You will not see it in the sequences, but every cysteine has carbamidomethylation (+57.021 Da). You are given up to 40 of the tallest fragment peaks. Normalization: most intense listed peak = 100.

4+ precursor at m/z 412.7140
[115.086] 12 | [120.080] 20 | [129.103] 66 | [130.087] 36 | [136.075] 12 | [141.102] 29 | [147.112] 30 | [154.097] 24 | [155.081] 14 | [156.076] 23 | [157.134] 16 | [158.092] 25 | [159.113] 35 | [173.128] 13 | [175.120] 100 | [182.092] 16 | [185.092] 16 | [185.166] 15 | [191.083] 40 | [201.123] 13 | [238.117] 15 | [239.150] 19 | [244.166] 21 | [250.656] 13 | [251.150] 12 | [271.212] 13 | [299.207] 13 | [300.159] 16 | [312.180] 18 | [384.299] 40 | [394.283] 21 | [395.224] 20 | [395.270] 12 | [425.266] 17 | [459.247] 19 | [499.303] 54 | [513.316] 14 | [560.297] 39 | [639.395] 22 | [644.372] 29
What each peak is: 175.120 is y1, 312.180 is y2, 459.247 is y3, 560.297 is y4, 158.092 is y1-NH3, 185.092 is b2-H2O, 120.080 is immonium F
Rank 1: TTEGVHHAGVVTFHR [highly likely]
Error: -0.5 ppm | Bonds covered: 4 of 14 | Source protein: Polyketide cyclase / dehydrase and lipid transport (SRIMR7_39305, A0ABY3ZFH0) | Position in protein: 76-90 | Observed mass: 1646.827 Da | Residues whose order the peaks leave open: T1-V11

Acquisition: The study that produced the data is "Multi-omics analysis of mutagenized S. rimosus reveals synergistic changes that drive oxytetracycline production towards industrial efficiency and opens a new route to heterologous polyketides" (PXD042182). The sample originates from Streptomyces rimosus subsp. rimosus. Sample conditions: material: cells. Enzyme used for proteolysis: trypsin. Measurements were performed with Q Exactive HF as the instrument. Peaks come from MaxQuant's processed lists, in which most multiply charged fragments are given as 1+.